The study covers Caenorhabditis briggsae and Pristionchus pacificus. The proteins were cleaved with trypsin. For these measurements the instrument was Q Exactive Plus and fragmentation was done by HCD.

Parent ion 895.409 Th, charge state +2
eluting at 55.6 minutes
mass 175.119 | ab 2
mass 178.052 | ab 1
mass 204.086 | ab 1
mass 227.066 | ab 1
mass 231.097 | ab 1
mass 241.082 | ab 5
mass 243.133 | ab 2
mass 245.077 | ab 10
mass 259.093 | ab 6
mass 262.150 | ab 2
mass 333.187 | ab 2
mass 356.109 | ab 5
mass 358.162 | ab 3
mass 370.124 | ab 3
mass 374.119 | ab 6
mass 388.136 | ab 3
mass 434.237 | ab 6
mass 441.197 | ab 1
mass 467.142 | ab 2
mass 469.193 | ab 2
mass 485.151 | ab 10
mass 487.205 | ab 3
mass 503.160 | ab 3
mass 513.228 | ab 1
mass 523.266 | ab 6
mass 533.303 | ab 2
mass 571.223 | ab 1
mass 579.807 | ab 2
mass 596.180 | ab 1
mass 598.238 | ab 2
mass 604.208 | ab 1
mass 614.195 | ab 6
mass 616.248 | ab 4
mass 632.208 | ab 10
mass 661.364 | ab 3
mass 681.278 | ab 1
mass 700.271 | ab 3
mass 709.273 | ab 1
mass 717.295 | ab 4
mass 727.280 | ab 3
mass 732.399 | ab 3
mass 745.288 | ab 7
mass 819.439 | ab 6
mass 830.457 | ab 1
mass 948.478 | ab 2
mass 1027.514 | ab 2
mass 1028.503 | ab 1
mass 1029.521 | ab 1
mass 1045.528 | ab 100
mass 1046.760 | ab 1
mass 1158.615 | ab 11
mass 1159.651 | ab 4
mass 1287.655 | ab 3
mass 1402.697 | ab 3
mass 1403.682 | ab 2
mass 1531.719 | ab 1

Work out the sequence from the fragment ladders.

The precursor at m/z 895.409, charge 2+, has a neutral mass of 1788.803 Da.

Beginning at water plus a proton (19.018), read the y ions from the C-terminus:
y1 175.119: +156.101 = R
y2 262.150: +87.031 = S
y3 333.187: +71.037 = A
y4 434.237: +101.050 = T
y5 533.303: +99.066 = V
y6 661.364: +128.061 = Q
y7 732.399: +71.035 = A
y8 819.439: +87.040 = S
y9 948.478: +129.039 = E
y10 1045.528: +97.050 = P
y11 1158.615: +113.087 = L/I
y12 1287.655: +129.040 = E
y13 1402.697: +115.042 = D
Final y -> MH+: 387.11 = a gap of unknown composition

The b ions, taken from the N-terminus, build up from a proton (1.007):
b2 259.093: +258.086 = possibly E + E
b3 388.136: +129.043 = E
b4 503.160: +115.024 = D
b5 632.208: +129.048 = E
b6 745.288: +113.080 = L/I

These steps get as far as [258.086 Da]EDELPESAQVTASR, leaving the gaps open. L is written for L/I.

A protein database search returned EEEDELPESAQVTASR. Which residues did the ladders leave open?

258.086: EE, 258.085 by calculation
Its calculated mass is 1788.801 Da, and the precursor gives 1788.803.

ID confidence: 0.99
Peak labels: 1045.53 (y10), 1158.62 (y11), 245.08 (internal ED), 485.15 (b4-H2O), 632.21 (b5), 745.29 (b6), 434.24 (y4), 614.20 (b5-H2O), 523.27 (y10 2+), 259.09 (b2), 819.44 (y8), 374.12 (internal EED), 241.08 (b2-H2O), 356.11 (internal EED-H2O), 717.30 (a6), 503.16 (b4), 487.21 (internal EDEL), 388.14 (b3), 727.28 (b6-H2O), 358.16 (internal DEL), 661.36 (y6), 1402.70 (y13), 370.12 (b3-H2O), 732.40 (y7), 1287.66 (y12), 243.13 (internal EL), 533.30 (y5), 948.48 (y9), 333.19 (y3), 579.81 (y11 2+), 1027.51 (y10-H2O), 262.15 (y2), 175.12 (y1), 1028.50 (y10-NH3), 604.21 (a5), 231.10 (a2), 1531.72 (y14), 513.23 (internal PESAQ), 227.07 (internal ED-H2O)